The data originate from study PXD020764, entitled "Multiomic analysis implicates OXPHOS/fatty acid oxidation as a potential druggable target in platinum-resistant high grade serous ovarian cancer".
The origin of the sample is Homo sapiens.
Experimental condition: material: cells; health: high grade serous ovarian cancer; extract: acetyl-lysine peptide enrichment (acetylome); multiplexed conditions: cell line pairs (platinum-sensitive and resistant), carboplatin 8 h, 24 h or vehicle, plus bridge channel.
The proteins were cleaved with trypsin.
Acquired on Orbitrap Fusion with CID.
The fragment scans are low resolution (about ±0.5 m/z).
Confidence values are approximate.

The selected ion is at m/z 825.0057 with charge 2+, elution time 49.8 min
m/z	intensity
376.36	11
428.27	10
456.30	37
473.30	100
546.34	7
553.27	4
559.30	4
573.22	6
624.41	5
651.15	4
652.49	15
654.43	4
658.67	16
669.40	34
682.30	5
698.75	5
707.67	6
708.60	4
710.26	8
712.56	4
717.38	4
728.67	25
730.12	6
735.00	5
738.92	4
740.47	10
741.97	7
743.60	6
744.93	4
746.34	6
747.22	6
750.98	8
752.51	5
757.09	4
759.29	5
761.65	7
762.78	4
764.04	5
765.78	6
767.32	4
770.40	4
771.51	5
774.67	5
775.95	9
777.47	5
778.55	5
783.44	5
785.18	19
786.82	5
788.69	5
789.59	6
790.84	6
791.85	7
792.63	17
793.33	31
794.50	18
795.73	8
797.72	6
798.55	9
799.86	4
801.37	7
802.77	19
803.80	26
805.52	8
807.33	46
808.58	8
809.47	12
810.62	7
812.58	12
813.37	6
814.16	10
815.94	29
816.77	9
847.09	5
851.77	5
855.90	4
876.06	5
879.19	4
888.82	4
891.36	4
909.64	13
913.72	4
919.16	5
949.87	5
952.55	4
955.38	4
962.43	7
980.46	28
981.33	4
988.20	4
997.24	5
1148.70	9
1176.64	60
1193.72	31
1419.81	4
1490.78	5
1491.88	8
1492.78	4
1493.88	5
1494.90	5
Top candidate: [+229.1629]-PEPVK[+42.0106]SAPVPK[+229.1629]
Reliability: near certain, 99%
Modifications: a TMT 6/10/11-plex tag on the N-terminus, acetylation on K5 and a TMT 6/10/11-plex tag on K11; Formula: C71[13C]8H131N15[15N]2O20; Mass error: +0.2 ppm; Matched intensity: 41%; Cleavages seen: 6 of 10; From protein: Histone H2B type 1-M (H2BC14, Q99879)
Peak assignments: 473.30 y2+, 1176.64 b9+, 456.30 b2+, 669.40 y4+, 1193.72 y9+, 815.94 p-H2O++, 980.46 b7+, 652.49 b4+ or y4-NH3+, 909.64 b6+, 809.47 y6-H2O+, 376.36 y1+, 428.27 a2+, 740.47 y5+, 1148.70 a9+, 805.52 b5-NH3+, 810.62 y6-H2O+ 13C, 624.41 a4+, 952.55 a7+, 981.33 b7+ 13C, 553.27 b3+